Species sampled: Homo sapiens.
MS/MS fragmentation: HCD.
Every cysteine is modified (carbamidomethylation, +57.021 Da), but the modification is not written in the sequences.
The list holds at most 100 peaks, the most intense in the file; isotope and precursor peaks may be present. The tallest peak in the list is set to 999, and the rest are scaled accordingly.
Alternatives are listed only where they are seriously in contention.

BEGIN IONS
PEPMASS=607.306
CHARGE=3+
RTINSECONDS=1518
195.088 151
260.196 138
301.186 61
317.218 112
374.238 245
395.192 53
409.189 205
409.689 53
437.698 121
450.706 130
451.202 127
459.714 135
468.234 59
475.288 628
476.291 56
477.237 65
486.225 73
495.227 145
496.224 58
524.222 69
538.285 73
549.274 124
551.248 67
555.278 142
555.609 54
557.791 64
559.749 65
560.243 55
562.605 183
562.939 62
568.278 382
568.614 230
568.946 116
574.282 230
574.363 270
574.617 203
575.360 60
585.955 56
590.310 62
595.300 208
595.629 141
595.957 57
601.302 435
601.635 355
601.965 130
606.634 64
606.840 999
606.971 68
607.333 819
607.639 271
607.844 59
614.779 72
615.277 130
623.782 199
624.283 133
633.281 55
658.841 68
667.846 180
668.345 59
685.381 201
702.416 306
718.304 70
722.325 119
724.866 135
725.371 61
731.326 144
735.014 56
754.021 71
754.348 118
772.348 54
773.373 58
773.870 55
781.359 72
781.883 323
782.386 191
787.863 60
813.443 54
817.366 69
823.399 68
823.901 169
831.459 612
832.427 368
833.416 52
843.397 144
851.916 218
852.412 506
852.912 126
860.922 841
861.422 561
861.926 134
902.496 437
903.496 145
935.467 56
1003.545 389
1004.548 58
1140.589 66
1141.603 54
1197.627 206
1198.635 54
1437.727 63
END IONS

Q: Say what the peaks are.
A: y2 = 260.196 | y3 = 317.218 | y4 = 374.238 | y5 = 475.288 | y6 = 574.363 | y7 = 702.416 | y8 = 831.459 | y9 = 902.496 | y10 = 1003.545 | y11 = 1140.589 | y12 = 1197.627 | y13(2+) = 667.846 | y14(2+) = 724.866 | y15(2+) = 781.883 | y16(2+) = 832.427 | y16(3+) = 555.278 | y17(2+) = 860.922 | y17(3+) = 574.282 | b5 = 486.225 | b8 = 817.366 | b8(2+) = 409.189 | b9(2+) = 459.714 | b10(2+) = 495.227 | b11(2+) = 559.749 | b12(2+) = 623.782 | y7-NH3 = 685.381 | y8-H2O = 813.443 | y12-H2O(2+) = 590.310 | y13-H2O(2+) = 658.841 | y15-NH3(2+) = 773.373 | y16-H2O(2+) = 823.399 | y16-NH3(2+) = 823.901 | y17-H2O(2+) = 851.916 | y17-NH3(2+) = 852.412 | b9-H2O(2+) = 450.706 | b11-NH3(2+) = 551.248 | b12-H2O(2+) = 614.779 | b12-NH3(2+) = 615.277 | b16-NH3(2+) = 772.348 | p-H2O(3+) = 601.302 | int. HG = 195.088 | b8(2+) M+1 = 409.689 | y5 M+1 = 476.291 | y16(3+) M+1 = 555.609 | y17(3+) M+1 = 574.617 | p-H2O(3+) M+1 = 601.635 | p-H2O(3+) M+2 = 601.965 | b12(2+) M+1 = 624.283 | y13(2+) M+1 = 668.345 | y14(2+) M+1 = 725.371 | y15-NH3(2+) M+1 = 773.870 | y15(2+) M+1 = 782.386 | y17-NH3(2+) M+1 = 852.912 | y17(2+) M+1 = 861.422 | y17(2+) M+2 = 861.926 | y9 M+1 = 903.496 | y10 M+1 = 1004.548 | y11 M+1 = 1141.603 | y12 M+1 = 1198.635

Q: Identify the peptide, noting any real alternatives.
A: VGTNNHGHTAEQVTGGIK
Confidence in the match: 99%
Also possible: -